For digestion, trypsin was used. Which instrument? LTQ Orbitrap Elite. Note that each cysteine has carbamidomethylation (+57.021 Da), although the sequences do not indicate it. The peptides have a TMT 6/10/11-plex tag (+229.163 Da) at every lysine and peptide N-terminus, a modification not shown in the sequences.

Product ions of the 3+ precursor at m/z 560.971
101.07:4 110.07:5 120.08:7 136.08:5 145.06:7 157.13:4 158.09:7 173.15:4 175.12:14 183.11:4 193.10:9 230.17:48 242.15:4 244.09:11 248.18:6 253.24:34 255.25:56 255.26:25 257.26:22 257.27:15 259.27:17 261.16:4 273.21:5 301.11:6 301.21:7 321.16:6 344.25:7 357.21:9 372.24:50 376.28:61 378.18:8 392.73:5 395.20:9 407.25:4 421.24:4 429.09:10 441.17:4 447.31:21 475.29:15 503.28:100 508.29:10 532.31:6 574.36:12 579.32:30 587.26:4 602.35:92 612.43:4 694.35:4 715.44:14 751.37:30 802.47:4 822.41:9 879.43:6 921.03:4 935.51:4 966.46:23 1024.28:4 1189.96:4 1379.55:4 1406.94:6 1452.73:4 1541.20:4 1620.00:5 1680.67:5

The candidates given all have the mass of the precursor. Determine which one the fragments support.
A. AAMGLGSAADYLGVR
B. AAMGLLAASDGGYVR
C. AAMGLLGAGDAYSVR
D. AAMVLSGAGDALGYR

Which one? D, AAMVLSGAGDALGYR. Totals of matched b and y ions: 4 for A, 4 for B, 4 for C and 15 for D.

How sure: 99%
Labelled peaks: b3 (503.28), b4 (602.35), b2 (372.24), cleaved tag (230.17), y7 (751.37), y5 (579.32), y10 (966.46), a3 (475.29), y1 (175.12), b5 (715.44), a4 (574.36), internal AGD (244.09), y4 (508.29), y3 (395.20), y8 (822.41), y3-NH3 (378.18), a2 (344.25), internal SG (145.06), b1 (301.21), y1-NH3 (158.09), y2-NH3 (321.16), y9 (879.43), internal GAGD (301.11), Imm-Y (136.08), a1 (273.21), y6 (694.35), internal ALG (242.15), b6 (802.47)